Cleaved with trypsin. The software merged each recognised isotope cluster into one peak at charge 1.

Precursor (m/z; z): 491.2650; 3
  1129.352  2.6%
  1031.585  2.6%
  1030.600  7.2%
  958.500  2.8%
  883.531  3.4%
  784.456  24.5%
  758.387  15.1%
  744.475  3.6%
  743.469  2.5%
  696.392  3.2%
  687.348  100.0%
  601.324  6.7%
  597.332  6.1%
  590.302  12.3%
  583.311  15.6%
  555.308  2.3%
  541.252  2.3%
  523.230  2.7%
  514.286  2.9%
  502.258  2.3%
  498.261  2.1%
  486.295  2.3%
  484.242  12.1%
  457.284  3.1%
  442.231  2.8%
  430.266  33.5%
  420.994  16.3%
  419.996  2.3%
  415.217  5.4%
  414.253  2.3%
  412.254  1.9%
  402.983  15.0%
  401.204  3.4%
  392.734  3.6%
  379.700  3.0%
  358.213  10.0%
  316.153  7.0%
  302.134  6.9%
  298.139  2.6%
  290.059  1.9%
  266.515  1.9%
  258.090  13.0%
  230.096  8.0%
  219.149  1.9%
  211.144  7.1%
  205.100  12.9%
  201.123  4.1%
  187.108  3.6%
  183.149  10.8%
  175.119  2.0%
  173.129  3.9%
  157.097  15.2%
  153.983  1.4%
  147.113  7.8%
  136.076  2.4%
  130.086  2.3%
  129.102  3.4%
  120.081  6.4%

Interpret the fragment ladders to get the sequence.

The 3+ precursor at m/z 491.2650 corresponds to a neutral mass of 1470.773 Da.

Reading the y ions from the C-terminus, with water plus a proton (19.018) as the start:
y1 147.113: +128.095 = K
y? 430.266: +283.153 = a gap, not read here
y? 590.302: +160.036 = C(+57.02)
y? 687.348: +97.046 = P
y? 758.387: +71.039 = A
y? 958.500: +200.113 = a gap, perhaps L/I + S, or T + V
Whole peptide (MH+) minus the last y ion: 513.28 = a gap, not read here

Take a proton (1.007) as the start and read the b series from the N-terminus:
b2 201.123: +200.116 = a gap, perhaps L/I + S, or T + V
b3 316.153: +115.030 = D
b4 415.217: +99.064 = V
b5 514.286: +99.069 = V
b6 601.324: +87.038 = S

Across the two ladders, b 601.324 to the complement of y 758.387: 113.08 = L/I

From these steps alone: [gap 200.116]DVVSLAPC[Carbamidomethyl][gap 283.153]K. Any L could be I.

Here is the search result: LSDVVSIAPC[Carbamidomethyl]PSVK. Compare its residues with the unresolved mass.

200.116 Da is LS, whose residues add up to 200.116.
283.153 Da is PSV, whose residues add up to 283.153.
The whole peptide comes to 1470.775 Da, against 1470.773 measured.

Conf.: 99%
What each peak is: 129.102 y1-H2O, 130.086 y1-NH3, 147.113 y1, 173.129 a2, 187.108 VS internal, 201.123 b2, 230.096 PC[Carbamidomethyl]-CO internal, 258.090 PC[Carbamidomethyl] internal, 298.139 b3-H2O, 302.134 SDV internal, 316.153 b3, 379.700 y7++, 401.204 SDVV internal, 412.254 y4-H2O, 415.217 b4, 430.266 y4, 486.295 a5, 514.286 b5, 583.311 b6-H2O, 590.302 y5, 601.324 b6, 687.348 y6, 696.392 b7-H2O, 758.387 y7, 958.500 y9